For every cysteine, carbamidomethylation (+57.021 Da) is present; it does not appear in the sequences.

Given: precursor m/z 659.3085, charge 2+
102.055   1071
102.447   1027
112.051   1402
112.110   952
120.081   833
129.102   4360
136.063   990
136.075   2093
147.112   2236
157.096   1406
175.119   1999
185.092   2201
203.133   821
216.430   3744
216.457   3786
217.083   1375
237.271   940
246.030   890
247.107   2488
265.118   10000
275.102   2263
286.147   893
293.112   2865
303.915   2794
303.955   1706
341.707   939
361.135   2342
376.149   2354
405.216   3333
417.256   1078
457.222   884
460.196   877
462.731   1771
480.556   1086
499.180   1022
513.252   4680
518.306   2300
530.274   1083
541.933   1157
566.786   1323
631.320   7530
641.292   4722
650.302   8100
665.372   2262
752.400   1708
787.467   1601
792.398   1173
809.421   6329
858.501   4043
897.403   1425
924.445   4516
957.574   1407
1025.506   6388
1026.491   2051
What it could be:
1) EYTDGSFTNRK (confidence 0.99)
Calculated monoisotopic mass: 1316.5997 Da
Explained intensity: 56%
Cleavages seen: 8 of 10
Organism: Mus musculus
Neutral mass: 1316.602 Da
Order taken from the database: E1-Y2, N9-R10
Peak identities:
265.118 a2
650.302 prec-H2O++
1025.506 y9
809.421 y7
513.252 y9++
924.445 y8
129.102 y1-H2O
405.216 y7++
293.112 b2
376.149 b3-H2O
361.135 TDGS internal
518.306 y4
275.102 b2-H2O
665.372 y5
147.112 y1
136.075 imm Y
462.731 y8++
752.400 y6
217.083 TD internal
792.398 y7-NH3
417.256 y3
102.055 a1
120.081 imm F

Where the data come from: The sample derives from Mus musculus. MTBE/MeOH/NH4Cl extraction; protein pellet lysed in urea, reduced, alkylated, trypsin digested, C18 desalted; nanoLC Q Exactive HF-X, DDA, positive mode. Sample details: genotype: wild type; health: healthy. The proteins underwent trypsin digestion. MS2 spectra: HCD, acquired on Q Exactive HF-X.